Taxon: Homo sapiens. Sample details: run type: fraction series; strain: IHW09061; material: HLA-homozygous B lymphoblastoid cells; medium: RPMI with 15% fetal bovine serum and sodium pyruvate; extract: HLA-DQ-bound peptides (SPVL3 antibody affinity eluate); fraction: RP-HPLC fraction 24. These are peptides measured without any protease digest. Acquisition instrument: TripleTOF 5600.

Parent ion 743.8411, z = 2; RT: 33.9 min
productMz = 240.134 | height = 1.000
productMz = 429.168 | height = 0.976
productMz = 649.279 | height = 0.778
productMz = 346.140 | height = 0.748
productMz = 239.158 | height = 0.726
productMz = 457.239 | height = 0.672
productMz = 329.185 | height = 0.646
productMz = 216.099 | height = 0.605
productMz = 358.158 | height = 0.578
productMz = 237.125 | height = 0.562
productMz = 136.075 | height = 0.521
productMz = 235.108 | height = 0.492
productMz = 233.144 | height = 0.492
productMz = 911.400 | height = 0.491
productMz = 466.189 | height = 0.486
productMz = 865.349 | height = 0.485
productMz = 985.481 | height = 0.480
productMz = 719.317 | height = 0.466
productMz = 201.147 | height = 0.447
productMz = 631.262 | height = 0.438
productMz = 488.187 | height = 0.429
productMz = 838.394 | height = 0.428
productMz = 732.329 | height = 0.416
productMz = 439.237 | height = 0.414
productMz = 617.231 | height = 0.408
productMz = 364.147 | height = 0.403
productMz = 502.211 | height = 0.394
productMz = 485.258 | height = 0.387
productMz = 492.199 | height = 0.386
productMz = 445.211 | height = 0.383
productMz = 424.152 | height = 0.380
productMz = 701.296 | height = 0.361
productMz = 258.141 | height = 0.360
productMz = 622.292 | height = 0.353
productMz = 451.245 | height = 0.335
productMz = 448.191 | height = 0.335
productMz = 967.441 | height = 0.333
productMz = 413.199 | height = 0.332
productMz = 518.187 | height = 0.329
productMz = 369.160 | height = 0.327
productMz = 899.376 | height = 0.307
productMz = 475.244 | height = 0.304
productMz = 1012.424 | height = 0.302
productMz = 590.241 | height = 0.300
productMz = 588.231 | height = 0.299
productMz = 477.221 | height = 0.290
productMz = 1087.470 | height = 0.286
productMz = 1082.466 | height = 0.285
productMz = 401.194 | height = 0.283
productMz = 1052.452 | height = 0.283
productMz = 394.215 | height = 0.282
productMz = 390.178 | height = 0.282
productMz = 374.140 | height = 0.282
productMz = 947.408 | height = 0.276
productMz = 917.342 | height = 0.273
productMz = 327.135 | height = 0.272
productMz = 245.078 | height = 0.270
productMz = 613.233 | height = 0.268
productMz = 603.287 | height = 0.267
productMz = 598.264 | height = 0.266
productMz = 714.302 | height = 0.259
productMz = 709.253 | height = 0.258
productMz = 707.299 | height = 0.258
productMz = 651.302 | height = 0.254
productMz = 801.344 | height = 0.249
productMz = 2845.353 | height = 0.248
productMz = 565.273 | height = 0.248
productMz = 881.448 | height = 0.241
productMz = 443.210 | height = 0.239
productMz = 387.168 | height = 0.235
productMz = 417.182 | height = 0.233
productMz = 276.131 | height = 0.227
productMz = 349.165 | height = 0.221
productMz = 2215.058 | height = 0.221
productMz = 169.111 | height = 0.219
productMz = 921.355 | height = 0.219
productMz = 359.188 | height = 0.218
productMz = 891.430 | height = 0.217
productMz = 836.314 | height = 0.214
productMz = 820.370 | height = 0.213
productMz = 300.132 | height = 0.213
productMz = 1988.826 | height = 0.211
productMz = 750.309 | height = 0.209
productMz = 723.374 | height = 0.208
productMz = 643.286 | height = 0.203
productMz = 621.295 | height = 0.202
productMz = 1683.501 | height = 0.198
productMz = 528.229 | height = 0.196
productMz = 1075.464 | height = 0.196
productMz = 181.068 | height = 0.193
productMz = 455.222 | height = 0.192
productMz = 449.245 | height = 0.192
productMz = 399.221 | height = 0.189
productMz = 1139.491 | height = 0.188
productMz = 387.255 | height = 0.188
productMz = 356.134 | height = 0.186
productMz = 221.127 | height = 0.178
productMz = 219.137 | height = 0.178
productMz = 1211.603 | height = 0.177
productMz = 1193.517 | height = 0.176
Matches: {"GSLEDFTDFQGGTL": "fairly high, 90%"}
PTMs: none | Elemental formula: C65H95N15O25 | Theoretical neutral mass: 1485.6624 Da | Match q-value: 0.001 | Species: Homo sapiens | Neutral mass: 1485.668 Da | Order not fixed by the main ion series: G1-L3, E4-D5, T7-D8, Q10-G12, T13-L14
Fragment assignments: 233.144 = y2, 240.134 = b3-H2O, 258.141 = b3, 329.185 = y4-H2O, 346.140 = int. DFT-H2O, 358.158 = int. LED, 364.147 = int. DFT, 390.178 = int. FQGG, 457.239 = y5-H2O, 475.244 = y5, 502.211 = b5, 631.262 = b6-H2O, 649.279 = b6, 719.317 = y7-H2O, 732.329 = b7-H2O, 820.370 = y8-H2O, 838.394 = y8, 865.349 = b8, 967.441 = y9-H2O, 985.481 = y9, 1012.424 = b9, 1082.466 = y10-H2O